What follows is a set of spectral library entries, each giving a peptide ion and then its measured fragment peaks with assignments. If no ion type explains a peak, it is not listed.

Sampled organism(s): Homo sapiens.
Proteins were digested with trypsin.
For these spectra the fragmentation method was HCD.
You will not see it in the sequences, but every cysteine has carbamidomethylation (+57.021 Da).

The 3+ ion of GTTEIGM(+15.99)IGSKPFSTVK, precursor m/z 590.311
120.082 3 F immonium
129.103 24 y1-H2O
130.087 12 y1-NH3
131.082 14 a2
141.067 8 b2-H2O
143.119 6 internal IG-CO
147.113 18 y1
159.077 21 b2
171.114 6 internal IG
185.092 9 internal TT-H2O
203.103 23 internal TT
205.065 8 internal GM(+15.99)
213.088 16 internal TE-H2O
231.099 28 internal TE
242.114 23 b3-H2O
246.182 7 y2
318.150 10 internal IGM(+15.99)
371.156 12 b4-H2O
389.169 6 b4
434.263 5 y4
475.774 5 y9^2
484.241 3 b5-H2O
532.314 14 y10^2
584.308 6 parent-H2O^3
602.341 31 y12-CH4SO^2
605.830 7 y11^2
634.342 98 y12^2
658.885 38 y13-CH4SO^2
678.385 43 y6
690.883 100 y13^2
723.408 14 y14-CH4SO^2
746.402 17 y14-H2O^2
755.407 34 y14^2
805.925 26 y15^2
893.519 9 y8
950.538 41 y9
1063.619 16 y10
Estimated probability: 99%

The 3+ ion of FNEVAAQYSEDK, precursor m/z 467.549
101.071 25 Q immonium
102.055 25 E immonium
120.081 66 F immonium
129.102 36 y1-H2O
130.086 28 y1-NH3
136.075 100 Y immonium
147.112 45 y1
189.086 19 internal SE-CO
199.070 8 internal SE-H2O
200.102 11 internal AQ
217.080 22 internal SE
244.092 15 internal NE
244.129 7 y2-H2O
251.102 9 internal YS
262.116 15 b2
262.139 45 y2
332.106 7 internal SED
343.161 14 internal NEV
373.172 12 y3-H2O
376.168 12 y6-H2O^2
391.156 30 b3
414.195 10 internal NEVA
473.198 10 b4-NH3
478.213 51 y4
490.226 10 b4
544.239 8 b5-NH3
561.267 24 b5
615.276 7 b6-NH3
632.303 7 b6
641.275 62 y5
752.308 34 y6-NH3
Estimated probability: 99%

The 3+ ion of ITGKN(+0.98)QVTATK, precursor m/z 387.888
116.070 3 y2-NH3^2
129.102 100 y1-H2O
130.086 21 y1-NH3
147.113 28 y1
187.144 13 a2
197.128 6 b2-H2O
215.139 8 b2
230.150 6 y2-H2O
244.166 5 a3
248.160 17 y2
287.171 4 internal TGK
319.198 11 y3
343.160 4 internal N(+0.98)QV
402.198 5 internal TGKN(+0.98)
420.245 20 y4
445.751 4 y8^2
474.261 7 y9^2
519.313 10 y5
524.785 11 y10^2
630.346 5 y6-NH3
643.344 4 b6
647.372 10 y6
744.388 6 y7-H2O
762.399 42 y7
Estimated probability: 95%

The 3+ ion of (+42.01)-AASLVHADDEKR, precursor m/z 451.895
110.071 19 H immonium
114.055 18 b1
131.081 7 internal AS-CO
159.076 5 internal AS
173.128 11 internal SL-CO
175.118 20 y1
185.091 15 b2
201.123 12 internal SL
207.626 9 y3-H2O^2
209.103 6 internal HA
209.139 3 internal VH-CO
216.631 3 y3^2
237.134 11 internal VH
254.113 7 b3-H2O
254.150 21 internal ASL-H2O
272.124 4 b3
272.160 8 internal ASL
303.213 27 y2
350.217 4 internal LVH
361.524 3 y9^3
371.227 3 internal ASLV
390.533 4 y10^3
426.699 4 y7-H2O^2
432.256 13 y3
435.705 100 y7^2
439.156 5 internal HADD
445.892 3 parent-H2O^3
485.240 41 y8^2
541.782 22 y9^2
547.282 13 y4
576.292 3 y10-H2O^2
585.298 67 y10^2
611.811 17 y11-H2O^2
620.816 71 y11^2
662.308 23 y5
733.345 65 y6
870.403 60 y7
969.472 13 y8
Estimated probability: 99%